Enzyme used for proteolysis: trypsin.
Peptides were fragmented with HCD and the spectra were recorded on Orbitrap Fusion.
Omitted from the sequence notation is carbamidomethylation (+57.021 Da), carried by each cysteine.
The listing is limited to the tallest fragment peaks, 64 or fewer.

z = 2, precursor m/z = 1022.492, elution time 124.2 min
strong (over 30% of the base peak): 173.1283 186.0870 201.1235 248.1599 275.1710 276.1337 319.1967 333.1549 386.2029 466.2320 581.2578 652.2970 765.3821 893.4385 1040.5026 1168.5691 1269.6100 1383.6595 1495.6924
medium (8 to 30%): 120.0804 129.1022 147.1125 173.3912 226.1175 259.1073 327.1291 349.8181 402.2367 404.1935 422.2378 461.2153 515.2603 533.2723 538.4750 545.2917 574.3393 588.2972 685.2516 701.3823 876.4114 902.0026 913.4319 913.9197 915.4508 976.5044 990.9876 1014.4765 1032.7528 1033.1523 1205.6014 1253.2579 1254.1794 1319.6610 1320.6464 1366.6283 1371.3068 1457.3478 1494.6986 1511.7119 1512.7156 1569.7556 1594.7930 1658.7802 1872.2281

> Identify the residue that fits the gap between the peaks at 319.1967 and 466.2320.
The observed gap, 147.0353, agrees with the residue mass of methionine (M) with oxidation, 147.0354.

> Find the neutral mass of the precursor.
Mass (neutral) 2042.969 Da, computed as (m/z − 1.00728) × 2.

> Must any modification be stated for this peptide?
Yes, it carries oxidation on M15.

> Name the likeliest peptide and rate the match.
{"SIGQFQNTQFQLADM[Oxidation]ATK": "confident"}

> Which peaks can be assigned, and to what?
ion	m/z
imm. F	120.0804
y1-H2O	129.1022
y1	147.1125
a2	173.1283
internal GQ	186.0870
b2	201.1235
y2	248.1599
internal QF	276.1337
y3	319.1967
internal GQF	333.1549
b4	386.2029
y4-CH4SO	402.2367
internal QFQ	404.1935
internal GQFQ	461.2153
y4	466.2320
b5-H2O	515.2603
b5	533.2723
y5	581.2578
y6-CH4SO	588.2972
y6	652.2970
y7-CH4SO	701.3823
y7	765.3821
b8	876.4114
y8	893.4385
y16-H2O(2+)	913.4319
y16-NH3(2+)	913.9197
y9-CH4SO	976.5044
y9	1040.5026
y10	1168.5691
y11	1269.6100
y12-CH4SO	1319.6610
y12-NH3	1366.6283
y12	1383.6595
y13-NH3	1494.6986
y13-NH3 iso1	1495.6924
y13	1511.7119
y13 iso1	1512.7156
y14-CH4SO	1594.7930
y14	1658.7802

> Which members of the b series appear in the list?
b2, b4, b5 and b8.

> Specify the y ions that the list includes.
y1, y2, y3, y4, y5, y6, y7, y8, y9, y10, y11, y12, y13 and y14.

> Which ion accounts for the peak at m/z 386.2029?
The ion observed at m/z 386.2029 is b4. It represents the first 4 residues (SIGQ), charge 1+.

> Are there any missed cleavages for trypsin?
No site was missed.